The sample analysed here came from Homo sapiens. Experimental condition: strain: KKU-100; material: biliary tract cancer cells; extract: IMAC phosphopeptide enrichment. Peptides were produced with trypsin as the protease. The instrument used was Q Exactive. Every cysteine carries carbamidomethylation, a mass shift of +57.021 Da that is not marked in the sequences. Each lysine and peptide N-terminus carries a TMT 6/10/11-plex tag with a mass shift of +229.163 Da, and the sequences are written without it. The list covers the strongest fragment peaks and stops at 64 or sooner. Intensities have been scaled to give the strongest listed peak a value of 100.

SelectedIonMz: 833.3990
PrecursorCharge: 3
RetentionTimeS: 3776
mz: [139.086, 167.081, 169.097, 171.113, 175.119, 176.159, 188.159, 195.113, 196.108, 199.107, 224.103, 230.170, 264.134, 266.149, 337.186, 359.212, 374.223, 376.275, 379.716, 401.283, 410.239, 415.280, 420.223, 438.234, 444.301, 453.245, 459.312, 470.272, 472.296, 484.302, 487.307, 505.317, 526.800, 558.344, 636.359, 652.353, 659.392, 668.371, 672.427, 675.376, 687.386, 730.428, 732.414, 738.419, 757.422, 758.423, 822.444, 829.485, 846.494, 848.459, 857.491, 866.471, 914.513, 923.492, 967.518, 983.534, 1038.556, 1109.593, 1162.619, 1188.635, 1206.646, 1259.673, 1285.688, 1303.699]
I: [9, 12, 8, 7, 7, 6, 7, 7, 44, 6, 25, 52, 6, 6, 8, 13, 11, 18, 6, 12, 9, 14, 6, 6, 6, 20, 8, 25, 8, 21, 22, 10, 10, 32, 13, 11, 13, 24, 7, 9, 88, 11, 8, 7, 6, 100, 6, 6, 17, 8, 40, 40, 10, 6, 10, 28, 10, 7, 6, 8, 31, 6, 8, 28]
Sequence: GLSRECGEDEQYSAENLRR - 90%
Mods: only the fixed ones | Calculated monoisotopic mass: 2497.1819 Da | Mass error: -2.7 ppm | Intensity explained: 31% | Bond coverage: 6 of 18 | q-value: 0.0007 | Protein: Ubiquitin carboxyl-terminal hydrolase 54 (USP54, Q70EL1) | Species: Homo sapiens | Order taken from the database: G1-S3, R4-S13, L17-R18
Marked peaks: {"175.119": "y(1)+", "230.170": "whole tag", "379.716": "y(6)++", "444.301": "y(3)+", "459.312": "a(3)+", "487.307": "b(3)+", "558.344": "y(4)+", "687.386": "y(5)+", "758.423": "y(6)+"}